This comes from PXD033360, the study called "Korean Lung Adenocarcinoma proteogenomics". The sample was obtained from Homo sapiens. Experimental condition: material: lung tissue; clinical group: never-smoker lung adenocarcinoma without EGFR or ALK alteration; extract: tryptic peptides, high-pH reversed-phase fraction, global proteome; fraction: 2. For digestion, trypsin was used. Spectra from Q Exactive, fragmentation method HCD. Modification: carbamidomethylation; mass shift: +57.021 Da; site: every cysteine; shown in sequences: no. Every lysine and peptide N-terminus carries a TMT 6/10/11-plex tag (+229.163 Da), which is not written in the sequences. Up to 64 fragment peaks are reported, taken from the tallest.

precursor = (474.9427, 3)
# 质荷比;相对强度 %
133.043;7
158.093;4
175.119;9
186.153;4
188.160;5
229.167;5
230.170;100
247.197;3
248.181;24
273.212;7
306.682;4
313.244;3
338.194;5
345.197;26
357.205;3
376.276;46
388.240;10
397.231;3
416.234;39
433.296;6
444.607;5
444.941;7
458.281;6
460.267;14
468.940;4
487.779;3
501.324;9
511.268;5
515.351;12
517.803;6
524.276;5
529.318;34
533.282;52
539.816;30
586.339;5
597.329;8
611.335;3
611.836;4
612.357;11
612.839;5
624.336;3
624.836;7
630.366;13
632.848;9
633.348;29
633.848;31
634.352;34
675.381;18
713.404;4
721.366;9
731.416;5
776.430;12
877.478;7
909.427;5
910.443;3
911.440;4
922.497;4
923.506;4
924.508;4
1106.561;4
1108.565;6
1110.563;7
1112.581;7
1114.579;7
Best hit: DALTTCRK (confidence 0.99)
Precursor mass error: -0.3 ppm
Intensity explained: 51%
Bond coverage: 6 of 7
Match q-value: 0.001
Precursor neutral mass: 1421.806 Da
Residues the ladder does not order: C6-R7
Marked peaks:
* 133.043 = imm C(cam)
* 230.170 = tag ion
* 338.194 = y3-NH3++
* 345.197 = b1
* 376.276 = y1
* 388.240 = a2
* 397.231 = y4++
* 416.234 = b2
* 468.940 = p-H2O+++
* 501.324 = a3
* 515.351 = y2-NH3
* 524.276 = b7++
* 529.318 = b3
* 539.816 = y7++
* 612.357 = b4-H2O
* 630.366 = b4
* 675.381 = y3-NH3
* 713.404 = b5-H2O
* 731.416 = b5
* 776.430 = y4-NH3
* 877.478 = y5-NH3